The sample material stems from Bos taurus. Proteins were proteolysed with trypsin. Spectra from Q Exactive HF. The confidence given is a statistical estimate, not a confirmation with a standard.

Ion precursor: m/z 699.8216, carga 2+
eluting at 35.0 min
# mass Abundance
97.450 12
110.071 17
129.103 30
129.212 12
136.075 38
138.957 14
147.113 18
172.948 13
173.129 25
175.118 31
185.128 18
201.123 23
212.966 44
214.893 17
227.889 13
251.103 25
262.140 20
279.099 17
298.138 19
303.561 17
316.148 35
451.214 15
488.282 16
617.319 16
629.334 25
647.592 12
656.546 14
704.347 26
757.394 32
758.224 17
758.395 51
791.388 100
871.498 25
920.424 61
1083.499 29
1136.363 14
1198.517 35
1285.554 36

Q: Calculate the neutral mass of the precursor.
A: 1397.629 Da [(m/z − 1.00728) × 2].

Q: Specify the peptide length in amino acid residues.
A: Length: 12 residues.

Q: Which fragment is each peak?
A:
immonium Y: 136.075
a2: 173.129
y1: 175.118
internal AI: 185.128
b2: 201.123
internal DY-CO: 251.103
internal DY: 279.099
b3-H2O: 298.138
b3: 316.148
y4: 488.282
y5: 617.319
y6: 704.347
y7: 791.388
y8: 920.424
y9: 1083.499
y10: 1198.517
y11: 1285.554

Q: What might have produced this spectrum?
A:
- LSDYESSEEAIR	0.99

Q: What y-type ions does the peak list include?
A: y1, y4, y5, y6, y7, y8, y9, y10 and y11.

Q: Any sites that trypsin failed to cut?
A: Missed cleavages: none.